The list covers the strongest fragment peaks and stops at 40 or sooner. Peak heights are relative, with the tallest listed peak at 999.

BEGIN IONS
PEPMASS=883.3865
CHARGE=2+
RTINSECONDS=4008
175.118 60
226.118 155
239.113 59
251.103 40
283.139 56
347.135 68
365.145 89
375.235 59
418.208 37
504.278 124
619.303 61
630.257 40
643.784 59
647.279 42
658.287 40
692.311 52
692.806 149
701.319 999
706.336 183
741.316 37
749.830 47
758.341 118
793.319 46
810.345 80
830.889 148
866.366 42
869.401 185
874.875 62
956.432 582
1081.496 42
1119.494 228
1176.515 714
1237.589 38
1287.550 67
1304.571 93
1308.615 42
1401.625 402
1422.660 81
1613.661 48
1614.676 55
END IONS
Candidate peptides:
* YSNPQGYSYSDETVR [almost certain, 99%]
Modified residues: none | Chemical formula: C76H108N20O29 | Calculated monoisotopic mass: 1764.7591 Da | Intensity explained: 88% | Cleavages seen: 12 of 14 | Neutral mass: 1764.758 Da | Residues whose order the peaks leave open: Y1-S2, T13-V14
Assigned peaks:
175.118: y1
375.235: y3
504.278: y4
619.303: y5
706.336: y6
869.401: y7
956.432: y8
1119.494: y9
1176.515: y10
1304.571: y11
1401.625: y12
701.319: y12^2+
758.341: y13^2+
251.103: b2
365.145: b3
647.279: b6
810.345: b7
1287.550: y11-NH3
643.784: y11-H2O^2+
692.311: y12-H2O^2+
692.806: y12-NH3^2+
749.830: y13-NH3^2+
347.135: b3-H2O
630.257: b6-NH3
793.319: b7-NH3
874.875: precursor-NH3^2+
226.118: int(PQ)
283.139: int(PQG)

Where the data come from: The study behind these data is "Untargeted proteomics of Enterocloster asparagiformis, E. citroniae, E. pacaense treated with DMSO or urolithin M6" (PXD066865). The sample: material: cell lysate; treatment: vehicle (DMSO); time: 4 h. Proteolytic enzyme: trypsin. Recorded on Orbitrap Fusion.